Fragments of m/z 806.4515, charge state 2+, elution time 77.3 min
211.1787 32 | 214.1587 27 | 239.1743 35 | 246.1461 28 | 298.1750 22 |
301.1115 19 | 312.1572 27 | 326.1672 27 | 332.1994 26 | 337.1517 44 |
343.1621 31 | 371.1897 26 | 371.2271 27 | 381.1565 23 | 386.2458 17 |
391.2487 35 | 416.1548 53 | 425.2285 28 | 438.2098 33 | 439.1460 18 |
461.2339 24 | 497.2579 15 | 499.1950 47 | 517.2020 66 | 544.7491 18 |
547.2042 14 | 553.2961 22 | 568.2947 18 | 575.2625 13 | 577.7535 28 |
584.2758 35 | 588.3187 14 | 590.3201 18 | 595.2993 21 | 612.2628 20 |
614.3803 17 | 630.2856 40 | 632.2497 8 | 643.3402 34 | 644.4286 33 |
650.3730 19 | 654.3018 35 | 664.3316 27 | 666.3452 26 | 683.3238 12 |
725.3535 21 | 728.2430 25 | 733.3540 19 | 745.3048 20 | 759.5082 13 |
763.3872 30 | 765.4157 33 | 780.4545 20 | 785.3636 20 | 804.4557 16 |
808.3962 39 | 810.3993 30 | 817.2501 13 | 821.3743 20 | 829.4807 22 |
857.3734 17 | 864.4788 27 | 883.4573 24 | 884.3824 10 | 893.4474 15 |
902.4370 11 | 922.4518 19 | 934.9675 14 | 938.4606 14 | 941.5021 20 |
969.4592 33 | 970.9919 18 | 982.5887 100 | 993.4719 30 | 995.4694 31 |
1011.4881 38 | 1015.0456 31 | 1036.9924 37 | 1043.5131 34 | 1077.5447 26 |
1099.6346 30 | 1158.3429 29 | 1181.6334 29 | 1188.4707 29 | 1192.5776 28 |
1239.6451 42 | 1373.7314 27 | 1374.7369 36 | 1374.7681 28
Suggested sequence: no peptide assigned
Measured neutral mass: 1610.888 Da

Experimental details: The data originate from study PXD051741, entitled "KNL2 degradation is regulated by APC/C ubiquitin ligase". Source species: Arabidopsis thaliana. Sample details: extract: IgG bead affinity purification, in-gel tryptic digest. Proteins were subjected to digestion with trypsin. Instrument | maXis.